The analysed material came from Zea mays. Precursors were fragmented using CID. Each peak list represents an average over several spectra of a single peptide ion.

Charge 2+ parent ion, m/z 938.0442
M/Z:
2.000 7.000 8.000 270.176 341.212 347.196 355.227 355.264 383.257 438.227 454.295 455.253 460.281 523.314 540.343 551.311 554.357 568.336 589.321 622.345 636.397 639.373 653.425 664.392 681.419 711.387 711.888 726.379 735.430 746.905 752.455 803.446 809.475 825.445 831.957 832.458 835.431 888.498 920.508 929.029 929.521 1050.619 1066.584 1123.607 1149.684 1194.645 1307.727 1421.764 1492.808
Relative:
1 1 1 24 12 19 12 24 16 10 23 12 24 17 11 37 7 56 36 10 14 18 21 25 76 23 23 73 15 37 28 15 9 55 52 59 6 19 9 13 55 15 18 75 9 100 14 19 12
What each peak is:
270.176 → b3
341.212 → internal QIV
347.196 → y3
355.227 → internal LGIA
355.264 → a4
383.257 → b4
454.295 → b5
460.281 → y4
540.343 → a6
551.311 → b6-NH3
568.336 → b6
589.321 → y5
653.425 → a7
664.392 → b7-NH3
681.419 → b7
711.387 → y13++
711.888 → y13++ isotope
726.379 → y6
735.430 → b8-NH3
746.905 → y14++
752.455 → b8
803.446 → y15++
809.475 → b9
825.445 → y7
831.957 → y16++
832.458 → y16++ isotope
888.498 → y17++
920.508 → b10-NH3
929.029 → precursor-H2O++
929.521 → precursor-NH3++
1050.619 → b11
1066.584 → y9
1123.607 → y10
1149.684 → b12
1194.645 → y11
1307.727 → y12
1421.764 → y13
1492.808 → y14
Proposed peptide: VLGIANIAGQIVHEITAR
Estimated probability: 99%
PTMs: none
Molecular formula: C83H143N25O24
Share of listed intensity explained: 92%
Bond coverage: 14 of 17